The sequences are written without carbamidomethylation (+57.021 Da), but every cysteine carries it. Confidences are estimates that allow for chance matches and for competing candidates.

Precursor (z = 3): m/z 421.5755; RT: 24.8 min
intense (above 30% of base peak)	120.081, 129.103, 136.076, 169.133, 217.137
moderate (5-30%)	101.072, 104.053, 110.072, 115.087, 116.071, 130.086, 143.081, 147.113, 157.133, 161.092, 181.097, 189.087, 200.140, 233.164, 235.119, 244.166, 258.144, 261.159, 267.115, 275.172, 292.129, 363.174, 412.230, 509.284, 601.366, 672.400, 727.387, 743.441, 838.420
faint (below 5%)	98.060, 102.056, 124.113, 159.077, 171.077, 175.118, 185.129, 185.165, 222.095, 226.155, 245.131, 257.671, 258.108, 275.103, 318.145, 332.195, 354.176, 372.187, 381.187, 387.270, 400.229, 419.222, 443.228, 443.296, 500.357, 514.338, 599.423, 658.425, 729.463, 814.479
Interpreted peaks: 147.113 [y1] | 244.166 [y2] | 443.296 [y4] | 514.338 [y5] | 257.671 [y5++] | 601.366 [y6] | 672.400 [y7] | 743.441 [y8] | 814.479 [y9] | 189.087 [b2] | 129.103 [y1-H2O] | 130.086 [y1-NH3] | 226.155 [y2-H2O] | 171.077 [b2-H2O] | 318.145 [b3-H2O] | 161.092 [a2] | 332.195 [int. FLA] | 120.081 [Imm-F]
Candidates:
1) STFLAAASAAKPK (very strong)
Modifications: none
Mass error: +1.3 ppm
Source protein: GTPase Obg/CgtA (cgtA, B8GYI7)
Residues: 173-185
Taxon: Caulobacter vibrioides
Precursor neutral mass: 1261.705 Da
Order taken from the database: S1-T2, F3-L4, A10-K11

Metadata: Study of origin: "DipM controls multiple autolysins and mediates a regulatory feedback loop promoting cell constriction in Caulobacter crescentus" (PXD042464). Species of origin: Caulobacter vibrioides. The sample: strain: NA1000 derivative; material: cells; extract: anti-FLAG co-immunoprecipitation after formaldehyde crosslinking. The protease used was trypsin. These are HCD spectra acquired on Q Exactive Plus.